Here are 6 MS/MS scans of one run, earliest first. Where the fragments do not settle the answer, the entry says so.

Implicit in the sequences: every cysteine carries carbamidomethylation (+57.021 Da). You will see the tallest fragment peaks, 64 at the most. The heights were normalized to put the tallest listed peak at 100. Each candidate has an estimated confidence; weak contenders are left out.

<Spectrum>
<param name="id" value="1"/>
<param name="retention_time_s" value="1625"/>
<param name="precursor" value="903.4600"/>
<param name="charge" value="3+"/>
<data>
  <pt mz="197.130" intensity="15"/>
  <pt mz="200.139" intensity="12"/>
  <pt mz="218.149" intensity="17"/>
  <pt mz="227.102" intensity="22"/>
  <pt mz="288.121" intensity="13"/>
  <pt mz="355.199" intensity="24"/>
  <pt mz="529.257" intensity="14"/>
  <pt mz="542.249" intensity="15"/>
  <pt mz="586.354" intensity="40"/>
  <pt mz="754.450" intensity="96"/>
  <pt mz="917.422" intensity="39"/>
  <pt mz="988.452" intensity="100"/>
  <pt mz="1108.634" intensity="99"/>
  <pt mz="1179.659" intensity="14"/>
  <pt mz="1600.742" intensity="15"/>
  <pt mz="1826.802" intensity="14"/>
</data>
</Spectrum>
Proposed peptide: KAAEETTADAPVETDAPEKPAPLSAAK
Confidence in the match: good, 90%
Labelled peaks: y_2+ +AK (218.149) | y_6+ (586.354) | y_8+ +PA (754.450) | y_11+ +PEK (1108.634) | y_12+ +A (1179.659) | b_2+ +KA (200.139) | b_5+ +AEE (529.257) | b_9+ (917.422) | b_10+ +A (988.452) | b_16+ (1600.742) | b_18+ +PE (1826.802) | int PV (197.130) | int PE (227.102) | int PEK (355.199)

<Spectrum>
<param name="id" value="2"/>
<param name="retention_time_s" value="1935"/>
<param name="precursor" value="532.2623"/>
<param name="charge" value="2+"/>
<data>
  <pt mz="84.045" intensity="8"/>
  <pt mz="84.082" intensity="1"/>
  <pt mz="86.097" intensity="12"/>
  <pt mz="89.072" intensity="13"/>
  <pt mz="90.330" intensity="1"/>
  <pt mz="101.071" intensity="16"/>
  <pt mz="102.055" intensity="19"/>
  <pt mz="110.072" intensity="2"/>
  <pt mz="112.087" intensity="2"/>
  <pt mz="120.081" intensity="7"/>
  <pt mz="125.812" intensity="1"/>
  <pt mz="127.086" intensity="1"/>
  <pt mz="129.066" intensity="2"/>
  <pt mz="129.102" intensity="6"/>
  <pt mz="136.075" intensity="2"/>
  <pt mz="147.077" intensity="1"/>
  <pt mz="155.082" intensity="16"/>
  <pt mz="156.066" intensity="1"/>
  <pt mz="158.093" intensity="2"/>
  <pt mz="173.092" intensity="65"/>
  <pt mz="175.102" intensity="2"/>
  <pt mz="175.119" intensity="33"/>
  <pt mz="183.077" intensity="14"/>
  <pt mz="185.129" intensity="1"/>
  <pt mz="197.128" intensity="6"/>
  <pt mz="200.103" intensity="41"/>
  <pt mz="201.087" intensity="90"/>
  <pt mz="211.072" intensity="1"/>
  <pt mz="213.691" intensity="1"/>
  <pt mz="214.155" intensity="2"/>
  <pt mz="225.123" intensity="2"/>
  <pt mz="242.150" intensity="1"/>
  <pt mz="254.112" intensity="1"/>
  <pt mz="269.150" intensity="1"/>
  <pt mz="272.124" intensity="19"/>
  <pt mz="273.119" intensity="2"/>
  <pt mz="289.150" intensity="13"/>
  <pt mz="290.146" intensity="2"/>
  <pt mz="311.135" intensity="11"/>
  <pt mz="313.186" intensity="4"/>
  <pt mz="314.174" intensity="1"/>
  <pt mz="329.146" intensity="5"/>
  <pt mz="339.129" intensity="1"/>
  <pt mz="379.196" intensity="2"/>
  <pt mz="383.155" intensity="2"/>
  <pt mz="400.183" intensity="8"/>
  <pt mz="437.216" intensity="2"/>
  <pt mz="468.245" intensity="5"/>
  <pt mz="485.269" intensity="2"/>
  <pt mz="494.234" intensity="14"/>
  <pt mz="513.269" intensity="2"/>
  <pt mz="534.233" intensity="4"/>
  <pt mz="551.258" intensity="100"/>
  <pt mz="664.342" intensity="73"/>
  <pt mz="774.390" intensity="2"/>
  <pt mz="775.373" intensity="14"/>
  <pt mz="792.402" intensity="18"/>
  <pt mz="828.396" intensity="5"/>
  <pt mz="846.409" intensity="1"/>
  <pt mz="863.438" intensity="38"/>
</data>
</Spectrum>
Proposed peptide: AEAQLGGFDR
Confidence in the match: firm, 99%
Labelled peaks: y_1+ +R (175.119) | y_2+ +D (290.146) | y_3+ +F (437.216) | y_4+ +G (494.234) | y_5+ +G (551.258) | y_6+ +L (664.342) | y_7+ +Q (792.402) | y_8+ +A (863.438) | b_2+ +AE (201.087) | b_3+ +A (272.124) | b_4+ +Q (400.183) | b_5+ +L (513.269) | y_1-NH3+ (158.093) | y_2-NH3+ (273.119) | y_5-NH3+ (534.233) | y_7-NH3+ (775.373) | y_8-NH3+ (846.409) | b_2-H2O+ (183.077) | b_3-H2O+ (254.112) | b_4-NH3+ (383.155) | a_2+ (173.092) | a_5+ (485.269) | int AQ (200.103) | int QL-CO (214.155) | int QL (242.150) | int EAQ-H2O (311.135) | int AQL (313.186) | int EAQ (329.146) | imm E-H2O (84.045) | imm L/I (86.097) | imm Q (101.071) | imm E (102.055) | imm R-NH3 (112.087) | imm F (120.081)

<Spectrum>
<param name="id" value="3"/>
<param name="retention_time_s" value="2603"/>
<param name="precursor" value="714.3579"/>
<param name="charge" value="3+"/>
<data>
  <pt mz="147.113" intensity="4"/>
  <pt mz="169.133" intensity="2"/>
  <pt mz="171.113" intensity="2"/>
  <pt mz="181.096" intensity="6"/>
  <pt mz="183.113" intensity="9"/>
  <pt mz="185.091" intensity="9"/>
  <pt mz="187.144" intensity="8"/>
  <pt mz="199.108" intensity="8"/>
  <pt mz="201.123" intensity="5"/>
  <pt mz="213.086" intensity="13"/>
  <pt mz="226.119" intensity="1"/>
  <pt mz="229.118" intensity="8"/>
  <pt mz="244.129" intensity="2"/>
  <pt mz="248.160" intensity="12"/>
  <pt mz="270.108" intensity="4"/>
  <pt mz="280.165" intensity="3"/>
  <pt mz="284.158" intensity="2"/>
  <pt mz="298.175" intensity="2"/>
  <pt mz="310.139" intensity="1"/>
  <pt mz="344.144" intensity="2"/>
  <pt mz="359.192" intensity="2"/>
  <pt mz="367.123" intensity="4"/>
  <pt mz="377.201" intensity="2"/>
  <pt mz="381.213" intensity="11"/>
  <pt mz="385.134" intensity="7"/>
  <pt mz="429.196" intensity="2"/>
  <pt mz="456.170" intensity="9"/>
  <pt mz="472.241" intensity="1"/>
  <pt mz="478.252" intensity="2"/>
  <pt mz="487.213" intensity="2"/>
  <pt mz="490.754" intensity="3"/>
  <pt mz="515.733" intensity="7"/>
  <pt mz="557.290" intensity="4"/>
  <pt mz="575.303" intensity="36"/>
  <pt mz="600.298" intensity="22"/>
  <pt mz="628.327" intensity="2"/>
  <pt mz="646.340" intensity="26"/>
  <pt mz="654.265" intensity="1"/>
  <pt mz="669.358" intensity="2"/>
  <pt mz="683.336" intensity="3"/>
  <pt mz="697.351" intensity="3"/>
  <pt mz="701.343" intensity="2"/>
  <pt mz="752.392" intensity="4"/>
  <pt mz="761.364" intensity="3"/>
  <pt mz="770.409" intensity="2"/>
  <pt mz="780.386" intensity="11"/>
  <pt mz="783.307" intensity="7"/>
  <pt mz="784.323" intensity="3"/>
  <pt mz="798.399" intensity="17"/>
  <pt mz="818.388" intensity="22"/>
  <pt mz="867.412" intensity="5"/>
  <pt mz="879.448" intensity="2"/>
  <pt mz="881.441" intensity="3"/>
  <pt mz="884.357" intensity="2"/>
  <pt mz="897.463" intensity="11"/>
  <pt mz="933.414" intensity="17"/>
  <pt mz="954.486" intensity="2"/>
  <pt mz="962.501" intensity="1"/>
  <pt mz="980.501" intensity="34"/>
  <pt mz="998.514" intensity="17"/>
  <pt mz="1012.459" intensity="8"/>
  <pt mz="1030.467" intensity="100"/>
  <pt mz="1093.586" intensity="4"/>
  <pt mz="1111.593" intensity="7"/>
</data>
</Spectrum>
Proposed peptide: LDDKGAPTVTIPDGDAPTETK
Confidence in the match: firm, 99%
Labelled peaks: y_1+ +K (147.113) | y_2+ +T (248.160) | y_3+ +E (377.201) | y_4+ +T (478.252) | y_5+ +P (575.303) | y_6+ +A (646.340) | y_7+ +D (761.364) | y_8+ +G (818.388) | y_9+ +D (933.414) | y_10+ +P (1030.467) | y_10++ (515.733) | b_2+ +LD (229.118) | b_3+ +D (344.144) | b_4+ +K (472.241) | b_6+ +GA (600.298) | b_7+ +P (697.351) | b_8+ +T (798.399) | b_9+ +V (897.463) | b_10+ +T (998.514) | b_11+ +I (1111.593) | y_3-H2O+ (359.192) | y_5-H2O+ (557.290) | y_6-H2O+ (628.327) | y_10-H2O+ (1012.459) | b_8-H2O+ (780.386) | b_9-H2O+ (879.448) | b_10-H2O+ (980.501) | b_10-H2O++ (490.754) | b_11-H2O+ (1093.586) | a_2+ (201.123) | a_7+ (669.358) | int PT-CO (171.113) | int PT-H2O (181.096) | int PD-CO (185.091) | int PT (199.108) | int PD (213.086) | int GAP (226.119) | int DK (244.129) | int PDG (270.108) | int PTV-H2O (280.165) | int PTV (298.175) | int PDGD (385.134) | int PTET (429.196) | int PDGDA (456.170)

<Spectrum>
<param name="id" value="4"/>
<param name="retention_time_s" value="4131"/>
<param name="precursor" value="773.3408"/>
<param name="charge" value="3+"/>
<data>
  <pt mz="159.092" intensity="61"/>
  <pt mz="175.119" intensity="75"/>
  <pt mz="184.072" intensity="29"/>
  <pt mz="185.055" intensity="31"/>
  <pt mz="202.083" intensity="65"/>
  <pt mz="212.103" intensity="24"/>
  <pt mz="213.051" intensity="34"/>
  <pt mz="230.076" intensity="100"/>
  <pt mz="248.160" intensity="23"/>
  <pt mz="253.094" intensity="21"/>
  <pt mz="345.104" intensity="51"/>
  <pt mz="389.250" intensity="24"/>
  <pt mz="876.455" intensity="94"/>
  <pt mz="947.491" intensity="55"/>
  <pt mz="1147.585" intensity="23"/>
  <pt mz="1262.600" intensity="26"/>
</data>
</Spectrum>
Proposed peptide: NDDYAWGPHDAEAPNFETLR
Confidence in the match: good, 90%
Labelled peaks: y_1+ +R (175.119) | y_3+ +TL (389.250) | y_7+ (876.455) | y_8+ +A (947.491) | y_11+ +DAE (1262.600) | b_2+ +ND (230.076) | b_3+ +D (345.104) | b_2-NH3+ (213.051) | a_2+ (202.083) | int PN (212.103) | int HD (253.094) | imm W (159.092)

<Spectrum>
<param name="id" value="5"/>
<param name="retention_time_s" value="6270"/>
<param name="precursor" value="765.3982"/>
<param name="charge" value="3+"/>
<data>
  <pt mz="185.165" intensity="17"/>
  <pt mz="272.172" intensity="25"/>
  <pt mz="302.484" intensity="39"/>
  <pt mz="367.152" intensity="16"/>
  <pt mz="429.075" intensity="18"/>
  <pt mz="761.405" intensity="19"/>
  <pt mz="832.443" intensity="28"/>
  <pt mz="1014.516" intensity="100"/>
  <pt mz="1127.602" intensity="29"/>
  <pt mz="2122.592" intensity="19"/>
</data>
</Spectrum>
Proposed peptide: AADLRDTSLAIYTAAATIAEEK
Confidence in the match: tentative, 60%
Labelled peaks: y_7+ (761.405) | y_8+ +A (832.443) | b_10+ (1014.516) | b_11+ +I (1127.602)

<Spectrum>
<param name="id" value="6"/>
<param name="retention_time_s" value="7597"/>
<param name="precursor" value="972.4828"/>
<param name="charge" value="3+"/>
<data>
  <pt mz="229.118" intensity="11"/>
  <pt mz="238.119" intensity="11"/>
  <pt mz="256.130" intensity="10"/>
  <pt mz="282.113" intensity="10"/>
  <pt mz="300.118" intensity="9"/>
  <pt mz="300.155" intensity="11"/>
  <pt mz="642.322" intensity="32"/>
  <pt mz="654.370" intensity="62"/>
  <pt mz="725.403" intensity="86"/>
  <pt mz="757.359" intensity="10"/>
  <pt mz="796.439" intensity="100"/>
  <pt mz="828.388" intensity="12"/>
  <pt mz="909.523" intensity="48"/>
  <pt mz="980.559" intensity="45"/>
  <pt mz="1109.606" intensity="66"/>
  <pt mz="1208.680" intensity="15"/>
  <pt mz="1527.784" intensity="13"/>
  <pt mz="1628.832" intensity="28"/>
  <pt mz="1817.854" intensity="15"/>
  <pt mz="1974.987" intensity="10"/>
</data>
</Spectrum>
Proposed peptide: AIDPSASWISAGMTGDFVEAIAAGATHLR
Confidence in the match: fair, 65%
Lower-ranked matches: AVEPSASWISAGMTGDFVEAIAAGATHLR, speculative, 25%
Different peptides fit this precursor.
Labelled peaks for the first candidate: y_6+ (654.370) | y_7+ +A (725.403) | y_8+ +A (796.439) | y_9+ +I (909.523) | y_10+ +A (980.559) | y_11+ +E (1109.606) | y_12+ +V (1208.680) | y_15+ +GDF (1527.784) | y_16+ +T (1628.832) | y_20+ (1974.987) | b_3+ +AID (300.155) | b_8+ (828.388) | int ID (229.118) | int PSA-H2O (238.119) | int PSA (256.130) | int DPS (300.118) | int PSASWI (642.322)

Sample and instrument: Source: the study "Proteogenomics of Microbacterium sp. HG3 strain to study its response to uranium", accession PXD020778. The biological source of the sample is Microbacterium sp. Recorded for this sample: strain: HG3. The peptides result from digestion with trypsin. Acquisition instrument: Q Exactive HF.